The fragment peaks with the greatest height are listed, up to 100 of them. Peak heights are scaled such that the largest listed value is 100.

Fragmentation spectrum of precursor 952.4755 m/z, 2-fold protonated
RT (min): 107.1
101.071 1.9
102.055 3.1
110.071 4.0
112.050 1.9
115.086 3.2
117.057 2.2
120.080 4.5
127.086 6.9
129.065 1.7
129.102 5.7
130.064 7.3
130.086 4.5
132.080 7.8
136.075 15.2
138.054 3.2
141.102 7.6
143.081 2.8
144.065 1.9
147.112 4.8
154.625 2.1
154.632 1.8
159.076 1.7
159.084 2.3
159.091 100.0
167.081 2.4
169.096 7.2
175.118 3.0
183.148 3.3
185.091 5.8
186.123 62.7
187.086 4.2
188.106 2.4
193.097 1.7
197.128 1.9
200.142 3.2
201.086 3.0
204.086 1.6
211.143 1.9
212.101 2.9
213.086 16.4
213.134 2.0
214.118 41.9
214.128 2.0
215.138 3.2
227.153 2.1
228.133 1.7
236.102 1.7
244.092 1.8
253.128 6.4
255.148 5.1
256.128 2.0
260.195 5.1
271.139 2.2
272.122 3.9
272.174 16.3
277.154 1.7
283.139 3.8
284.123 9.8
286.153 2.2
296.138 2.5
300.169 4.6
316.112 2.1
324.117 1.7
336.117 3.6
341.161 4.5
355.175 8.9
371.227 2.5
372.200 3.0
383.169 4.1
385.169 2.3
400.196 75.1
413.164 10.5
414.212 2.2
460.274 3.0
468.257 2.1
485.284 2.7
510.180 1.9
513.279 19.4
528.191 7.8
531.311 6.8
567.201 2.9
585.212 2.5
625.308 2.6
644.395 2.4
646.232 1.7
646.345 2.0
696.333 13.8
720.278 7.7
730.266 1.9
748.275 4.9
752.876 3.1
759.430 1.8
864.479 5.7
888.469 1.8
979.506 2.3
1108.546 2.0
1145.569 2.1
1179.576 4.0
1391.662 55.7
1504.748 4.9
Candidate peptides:
  NVWIPDAEDGYIAAEIK (prob. 99%)
Elemental formula: C87H130N20O28
Calculated monoisotopic mass: 1902.9363 Da
Mass error: +0.1 ppm
Intensity explained: 76%
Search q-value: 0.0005
Precursor neutral mass: 1902.936 Da
Residues whose order the peaks leave open: N1-V2, P5-D6, G10-Y11, A14-E15
Peak assignments:
159.091	W immonium
400.196	b3
186.123	a2
1391.662	y13
214.118	b2
513.279	b4
213.086	internal-PD
272.174	internal-WI-CO
136.075	Y immonium
696.333	y13++
413.164	internal-PDAE
284.123	internal-PDA
528.191	internal-PDAED
531.311	y5
185.091	internal-PD-CO
129.102	y1-H2O
864.479	y8
260.195	y2
1504.748	y14
147.112	y1
300.169	internal-WI
130.086	y1-NH3
383.169	b3-NH3
1179.576	y11
272.122	internal-AAE
336.117	internal-DGY
183.148	internal-IP-CO
115.086	internal-AA-CO
102.055	E immonium
752.876	y14++
460.274	y4
201.086	internal-AE
372.200	a3
143.081	internal-AA
485.284	a4
371.227	y3-H2O
585.212	internal-PDAEDG
644.395	y6
979.506	y9
286.153	internal-VW
316.112	internal-DAE
1108.546	y10
211.143	internal-IP
277.154	internal-YI

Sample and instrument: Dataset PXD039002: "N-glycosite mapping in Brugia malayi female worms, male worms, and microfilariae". The sample analysed here came from Brugia malayi. Peptides were produced with trypsin as the protease. Tandem mass spectra were obtained on Q Exactive by means of HCD fragmentation.